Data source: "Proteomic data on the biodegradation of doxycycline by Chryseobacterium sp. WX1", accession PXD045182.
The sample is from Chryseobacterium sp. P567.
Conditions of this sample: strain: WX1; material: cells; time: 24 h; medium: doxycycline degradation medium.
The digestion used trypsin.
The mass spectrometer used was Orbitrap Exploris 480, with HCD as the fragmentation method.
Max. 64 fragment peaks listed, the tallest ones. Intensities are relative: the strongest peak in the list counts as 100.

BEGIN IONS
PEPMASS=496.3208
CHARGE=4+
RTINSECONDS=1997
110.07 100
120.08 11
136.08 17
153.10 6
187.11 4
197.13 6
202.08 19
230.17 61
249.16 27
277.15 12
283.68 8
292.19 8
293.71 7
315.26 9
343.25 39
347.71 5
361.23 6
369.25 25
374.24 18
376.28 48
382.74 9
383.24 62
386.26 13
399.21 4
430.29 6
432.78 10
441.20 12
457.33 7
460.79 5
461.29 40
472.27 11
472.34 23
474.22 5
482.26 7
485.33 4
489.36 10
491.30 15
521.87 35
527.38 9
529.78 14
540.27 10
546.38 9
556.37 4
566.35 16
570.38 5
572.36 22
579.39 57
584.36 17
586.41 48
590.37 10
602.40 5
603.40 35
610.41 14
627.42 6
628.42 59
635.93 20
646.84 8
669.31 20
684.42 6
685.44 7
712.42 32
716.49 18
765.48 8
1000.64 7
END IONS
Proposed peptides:
1. (tmt)-LPGSQIDVK(tmt)PIK(tmt) (prob. 0.99)
Calculated monoisotopic mass: 1981.2544 Da | Precursor mass error: -0.2 ppm | Intensity explained: 40% | Measured neutral mass: 1981.254 Da
Labelled peaks:
ion	m/z
y_1	376.28
y_2	489.36
y_3	586.41
y_3^2	293.71
y_4^2	472.34
y_5^2	521.87
y_6^2	579.39
y_7^2	635.93
b_1	343.25
b_4	584.36
b_5	712.42
y_6-18^2	570.38
y_7-17^2	627.42
b_4-18	566.35
a_1	315.26
a_4	556.37
a_5	684.42
int(DVK(tmt))	572.36
int(IDVK(tmt))	685.44
whole tag	230.17